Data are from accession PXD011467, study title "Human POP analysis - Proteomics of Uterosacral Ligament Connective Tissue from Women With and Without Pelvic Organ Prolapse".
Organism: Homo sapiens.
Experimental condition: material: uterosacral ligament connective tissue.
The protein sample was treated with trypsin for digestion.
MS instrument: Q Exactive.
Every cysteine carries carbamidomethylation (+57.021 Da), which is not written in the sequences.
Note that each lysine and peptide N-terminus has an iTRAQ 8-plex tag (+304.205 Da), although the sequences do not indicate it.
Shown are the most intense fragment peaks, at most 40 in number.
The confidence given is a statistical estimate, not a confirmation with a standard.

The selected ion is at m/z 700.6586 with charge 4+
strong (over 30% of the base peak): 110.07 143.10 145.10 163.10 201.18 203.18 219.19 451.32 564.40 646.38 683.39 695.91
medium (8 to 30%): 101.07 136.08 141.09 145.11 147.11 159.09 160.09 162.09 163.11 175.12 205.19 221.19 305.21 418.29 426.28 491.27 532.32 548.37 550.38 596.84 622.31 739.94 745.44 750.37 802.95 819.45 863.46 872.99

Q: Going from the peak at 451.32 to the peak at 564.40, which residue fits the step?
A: Difference 113.08, in line with leucine or isoleucine (L/I) (residue mass 113.08).

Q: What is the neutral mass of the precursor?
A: Subtract 1.00728 from the m/z and multiply the result by 4: 2798.605 Da.

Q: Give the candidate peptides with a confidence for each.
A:
- GGKPDEVVVDGTVSSTVLK (firm)

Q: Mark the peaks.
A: y1 at 451.32 | y2 at 564.40 | b3++ at 426.28 | b5++ at 532.32 | b6++ at 596.84 | b7++ at 646.38 | b8++ at 695.91 | b9++ at 745.44 | b10++ at 802.95 | b12-H2O++ at 872.99 | intact tag at 305.21

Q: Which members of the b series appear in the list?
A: b3, b5, b6, b7, b8, b9 and b10.